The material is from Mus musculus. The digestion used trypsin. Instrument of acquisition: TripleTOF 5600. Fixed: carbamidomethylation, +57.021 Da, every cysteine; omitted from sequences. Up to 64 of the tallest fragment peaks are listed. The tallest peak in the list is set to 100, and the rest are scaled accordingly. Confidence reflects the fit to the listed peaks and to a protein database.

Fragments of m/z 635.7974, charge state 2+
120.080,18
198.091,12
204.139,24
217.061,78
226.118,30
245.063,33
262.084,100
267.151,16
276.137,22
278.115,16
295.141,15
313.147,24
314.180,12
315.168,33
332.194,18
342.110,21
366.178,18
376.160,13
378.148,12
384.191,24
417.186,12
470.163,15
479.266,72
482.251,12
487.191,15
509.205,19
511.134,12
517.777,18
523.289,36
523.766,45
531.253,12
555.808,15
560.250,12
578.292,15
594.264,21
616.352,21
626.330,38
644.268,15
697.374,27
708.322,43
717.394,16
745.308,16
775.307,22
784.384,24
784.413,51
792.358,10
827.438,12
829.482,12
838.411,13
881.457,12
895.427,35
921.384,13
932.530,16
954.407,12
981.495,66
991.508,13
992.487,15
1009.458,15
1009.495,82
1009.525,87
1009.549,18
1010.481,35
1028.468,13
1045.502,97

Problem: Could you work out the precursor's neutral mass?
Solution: Multiplying (m/z − 1.00728) by 2 gives a neutral mass of 1269.580 Da.

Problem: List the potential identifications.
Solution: M(+15.99)NPQSAFFQGK
Probability: 99%

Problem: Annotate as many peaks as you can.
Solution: imm(F) at 120.080 | b2-NH3 at 245.063 | b2 at 262.084 | b3-CH4SO at 295.141 | y3-NH3 at 315.168 | y3 at 332.194 | b3-NH3 at 342.110 | y7-NH3^2+ at 384.191 | b4-NH3 at 470.163 | y4 at 479.266 | b4 at 487.191 | internal PQSAF at 531.253 | y5 at 626.330 | y6 at 697.374 | b7-NH3 at 775.307 | y7 at 784.413 | y8-NH3 at 895.427 | b8-H2O at 921.384 | y9-H2O at 991.508 | y9-NH3 at 992.487 | y9 at 1009.495